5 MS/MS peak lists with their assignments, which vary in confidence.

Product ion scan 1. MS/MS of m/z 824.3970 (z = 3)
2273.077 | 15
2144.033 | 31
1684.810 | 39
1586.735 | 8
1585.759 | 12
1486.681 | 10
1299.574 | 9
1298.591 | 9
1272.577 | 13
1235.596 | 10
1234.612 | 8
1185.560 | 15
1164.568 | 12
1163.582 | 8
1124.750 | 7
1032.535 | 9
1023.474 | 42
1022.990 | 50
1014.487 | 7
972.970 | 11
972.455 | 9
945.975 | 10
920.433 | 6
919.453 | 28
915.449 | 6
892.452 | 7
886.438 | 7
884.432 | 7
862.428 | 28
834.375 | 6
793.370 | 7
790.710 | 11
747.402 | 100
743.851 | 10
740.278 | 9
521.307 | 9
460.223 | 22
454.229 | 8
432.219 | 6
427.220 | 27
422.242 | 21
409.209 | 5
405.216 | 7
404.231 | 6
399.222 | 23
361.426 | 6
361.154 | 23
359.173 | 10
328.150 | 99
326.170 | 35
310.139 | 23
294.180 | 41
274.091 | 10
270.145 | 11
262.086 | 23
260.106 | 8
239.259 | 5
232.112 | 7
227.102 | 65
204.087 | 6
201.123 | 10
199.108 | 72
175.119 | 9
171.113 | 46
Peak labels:
| m/z | ion |
|---|---|
| 171.113 | a2+ |
| 199.108 | b2+ |
| 201.123 | int VT |
| 227.102 | int PE |
| 232.112 | int C(cam)V-CO |
| 260.106 | int C(cam)V |
| 262.086 | int TC(cam) |
| 294.180 | y2+ |
| 310.139 | b3-H2O+ |
| 326.170 | int PEV |
| 328.150 | b3+ |
| 359.173 | int C(cam)VV |
| 361.154 | int VTC(cam) |
| 399.222 | a4+ |
| 404.231 | y3-H2O+ |
| 405.216 | y3-NH3+ |
| 409.209 | b4-H2O+ |
| 422.242 | y3+ |
| 427.220 | b4+ |
| 454.229 | int PEVQ |
| 460.223 | int VTC(cam)V |
| 521.307 | y4+ |
| 743.851 | y12++ |
| 747.402 | y6+ |
| 790.710 | y20+++ |
| 793.370 | y13++ |
| 862.428 | y7+ |
| 886.438 | b8+ |
| 892.452 | y15++ |
| 972.455 | y16++ |
| 1014.487 | y17-NH3++ |
| 1022.990 | y17++ |
| 1185.560 | y9+ |
| 1272.577 | y10+ |
| 1486.681 | y12+ |
| 1585.759 | y13+ |
| 1684.810 | y14+ |
| 2144.033 | y18+ |
| 2273.077 | y19+ |
Leading candidate: TPEVTC(cam)VVVDVSH(cam)EDPEVQFK
Estimated probability: 45%
Alternative assignments: TPEVTC(cam)VVVDVSHE(cam)DPEVQFK, probability 15%; TPEVTC(cam)VVVDVSHED(cam)PEVQFK, probability 15%

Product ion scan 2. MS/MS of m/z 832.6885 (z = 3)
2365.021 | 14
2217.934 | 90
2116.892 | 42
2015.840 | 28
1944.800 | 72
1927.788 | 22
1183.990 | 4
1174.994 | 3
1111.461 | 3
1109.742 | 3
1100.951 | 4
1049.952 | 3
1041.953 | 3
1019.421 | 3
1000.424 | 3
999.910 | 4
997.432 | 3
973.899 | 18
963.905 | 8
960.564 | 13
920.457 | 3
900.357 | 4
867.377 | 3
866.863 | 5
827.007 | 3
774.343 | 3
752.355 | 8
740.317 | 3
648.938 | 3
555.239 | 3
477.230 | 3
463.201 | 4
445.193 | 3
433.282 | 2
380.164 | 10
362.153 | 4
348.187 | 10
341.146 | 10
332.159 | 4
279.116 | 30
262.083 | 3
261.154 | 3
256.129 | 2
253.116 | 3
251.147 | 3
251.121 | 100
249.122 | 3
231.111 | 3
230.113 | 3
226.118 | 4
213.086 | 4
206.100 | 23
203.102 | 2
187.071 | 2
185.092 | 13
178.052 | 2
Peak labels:
| m/z | ion |
|---|---|
| 185.092 | int PD-CO |
| 203.102 | int TT |
| 213.086 | int PD |
| 230.113 | y4-H2O++ |
| 231.111 | int FT-H2O |
| 249.122 | int FT |
| 251.121 | a2+ |
| 261.154 | y2+ |
| 279.116 | b2+ |
| 341.146 | int PDQ |
| 348.187 | y3+ |
| 362.153 | b3-H2O+ |
| 380.164 | b3+ |
| 463.201 | b4-H2O+ |
| 477.230 | y4+ |
| 752.355 | y6+ |
| 827.007 | precursor-NH3+++ |
| 866.863 | y14++ |
| 867.377 | y7+ |
| 963.905 | y16-H2O++ |
| 999.910 | y17-NH3++ |
| 1049.952 | y18-H2O++ |
| 1100.951 | y19-NH3++ |
| 1111.461 | y9+ |
| 1927.788 | y16-NH3+ |
| 1944.800 | y16+ |
| 2015.840 | y17+ |
| 2116.892 | y18+ |
| 2217.934 | y19+ |
| 2365.021 | y20+ |
Leading candidate: MFTTAPDQVDKEDEDFQESNK, carrying a sodium ion in place of a proton (+21.982 Da) at an undetermined site
Estimated probability: 90%

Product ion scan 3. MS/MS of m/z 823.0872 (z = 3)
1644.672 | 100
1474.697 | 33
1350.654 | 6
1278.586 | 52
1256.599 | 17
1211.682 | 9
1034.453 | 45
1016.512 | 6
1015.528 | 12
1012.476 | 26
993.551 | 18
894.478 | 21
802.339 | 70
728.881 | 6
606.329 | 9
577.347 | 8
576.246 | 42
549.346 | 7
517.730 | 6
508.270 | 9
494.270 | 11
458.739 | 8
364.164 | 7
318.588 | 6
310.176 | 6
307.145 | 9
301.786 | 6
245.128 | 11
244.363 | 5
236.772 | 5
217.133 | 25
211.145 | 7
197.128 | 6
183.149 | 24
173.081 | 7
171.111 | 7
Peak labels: nothing assigned
Leading candidate: none found

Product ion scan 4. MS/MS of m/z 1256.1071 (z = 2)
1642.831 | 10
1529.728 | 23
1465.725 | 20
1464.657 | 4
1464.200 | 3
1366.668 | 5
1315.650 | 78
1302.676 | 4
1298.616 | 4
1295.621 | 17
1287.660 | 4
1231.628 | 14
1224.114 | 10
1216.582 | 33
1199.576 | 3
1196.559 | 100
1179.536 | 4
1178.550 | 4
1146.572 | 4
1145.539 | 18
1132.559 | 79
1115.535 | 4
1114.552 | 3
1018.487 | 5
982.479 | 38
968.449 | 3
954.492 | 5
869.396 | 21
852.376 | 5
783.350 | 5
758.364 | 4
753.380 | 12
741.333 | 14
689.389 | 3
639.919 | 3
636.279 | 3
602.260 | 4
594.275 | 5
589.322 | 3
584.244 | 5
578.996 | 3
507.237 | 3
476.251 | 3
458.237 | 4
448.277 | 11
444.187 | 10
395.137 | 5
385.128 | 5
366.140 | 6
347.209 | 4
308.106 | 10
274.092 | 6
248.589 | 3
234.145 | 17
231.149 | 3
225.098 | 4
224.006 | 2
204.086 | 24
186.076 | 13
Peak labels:
| m/z | ion |
|---|---|
| 234.145 | y2+ |
| 308.106 | int FC(cam) |
| 347.209 | b3+ |
| 395.137 | int FC(cam)S |
| 444.187 | int PW(diox)Q |
| 448.277 | y4+ |
| 476.251 | int SFQI |
| 507.237 | b4+ |
| 594.275 | b5+ |
| 602.260 | int PW(diox)QGT |
| 741.333 | b6+ |
| 753.380 | y7+ |
| 852.376 | b7-NH3+ |
| 869.396 | b7+ |
| 982.479 | b8+ |
| 1132.559 | y10-CH4SO+ |
| 1145.539 | b9+ |
| 1178.550 | y10-H2O+ |
| 1179.536 | y10-NH3+ |
| 1196.559 | y10+ |
| 1216.582 | b10+ |
| 1231.628 | y11-CH4SO+ |
| 1287.660 | a11+ |
| 1295.621 | y11+ |
| 1298.616 | b11-NH3+ |
| 1315.650 | b11+ |
| 1366.668 | y12+ |
| 1465.725 | y13-CH4SO+ |
| 1529.728 | y13+ |
Leading candidate: KAFC(cam)SFQIYAVPW(diox)QGTM(ox)TLSK
Estimated probability: 85%

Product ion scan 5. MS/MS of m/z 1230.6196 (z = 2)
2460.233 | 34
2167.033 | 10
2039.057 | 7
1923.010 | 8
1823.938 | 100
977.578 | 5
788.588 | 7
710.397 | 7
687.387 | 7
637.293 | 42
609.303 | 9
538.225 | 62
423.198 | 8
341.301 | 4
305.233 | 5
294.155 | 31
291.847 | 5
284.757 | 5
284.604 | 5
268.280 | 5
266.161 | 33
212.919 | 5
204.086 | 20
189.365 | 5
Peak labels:
| m/z | ion |
|---|---|
| 266.161 | a2+ |
| 294.155 | b2+ |
| 423.198 | b3+ |
| 538.225 | b4+ |
| 637.293 | b5+ |
| 710.397 | y5+ |
| 1823.938 | y16+ |
| 1923.010 | y17+ |
| 2460.233 | precursor+ |
Leading candidate: (cam)-HVEDVPAFQALGSLNDLQFFR
Estimated probability: 25%
Alternative assignments: H(cam)VEDVPAFQALGSLNDLQFFR, probability 10%

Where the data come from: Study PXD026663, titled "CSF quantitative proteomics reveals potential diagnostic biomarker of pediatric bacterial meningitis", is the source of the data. The biological material was derived from Homo sapiens. Digestion protease: trypsin. Acquisition was done on Q Exactive. The software merged each recognised isotope cluster into one peak at charge 1.